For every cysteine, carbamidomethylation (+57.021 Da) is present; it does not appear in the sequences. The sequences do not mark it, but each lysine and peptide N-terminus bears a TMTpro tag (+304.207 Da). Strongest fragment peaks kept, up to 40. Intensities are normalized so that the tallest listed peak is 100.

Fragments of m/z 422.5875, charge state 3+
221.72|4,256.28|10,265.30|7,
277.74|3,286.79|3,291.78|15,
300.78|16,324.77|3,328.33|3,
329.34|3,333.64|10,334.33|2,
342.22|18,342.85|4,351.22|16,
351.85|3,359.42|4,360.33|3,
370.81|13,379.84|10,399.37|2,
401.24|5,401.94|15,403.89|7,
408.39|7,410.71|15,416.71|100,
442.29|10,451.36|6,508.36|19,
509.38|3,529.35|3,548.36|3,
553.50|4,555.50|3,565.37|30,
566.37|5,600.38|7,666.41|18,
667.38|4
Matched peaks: 300.78: b3++, 333.64: y4++, 342.22: b4-H2O++, 351.22: b4++, 370.81: b5-H2O++, 379.84: b5++, 408.39: b6++, 416.71: precursor-H2O+++, 442.29: b1, 451.36: y1, 508.36: y2, 509.38: y2 isotope, 529.35: b2, 548.36: y3-NH3, 565.37: y3, 566.37: y3 isotope, 600.38: b3, 666.41: y4, 667.38: y4 isotope
Putative peptide: HSATGGK (confidence 99%)
Modifications: only the fixed ones
Formula: C42[13C]14H94N12[15N]4O16
Precursor error: +1.7 ppm
Share of listed intensity explained: 72%
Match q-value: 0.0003
Taxon: Rattus norvegicus
Order not shown by the fragments: none

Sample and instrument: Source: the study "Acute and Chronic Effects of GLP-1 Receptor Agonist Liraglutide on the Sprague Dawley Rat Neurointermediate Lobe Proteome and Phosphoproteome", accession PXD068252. Taxonomy: Rattus norvegicus. Study of how the GLP-1 receptor agonist liraglutide changes the proteome and phosphoproteome of the rat neurointermediate lobe of the pituitary. Male and female rats received liraglutide or saline vehicle, either once (4 h) or daily for 14 days. Samples were TMT-labelled, pooled and fractionated. Experimental condition: material: neurointermediate lobe of pituitary; strain: Sprague Dawley; fraction: 12. For digestion, trypsin was used. The instrument was Orbitrap Fusion Lumos, and the fragmentation method was CID. The fragment scans are low resolution (about ±0.5 m/z).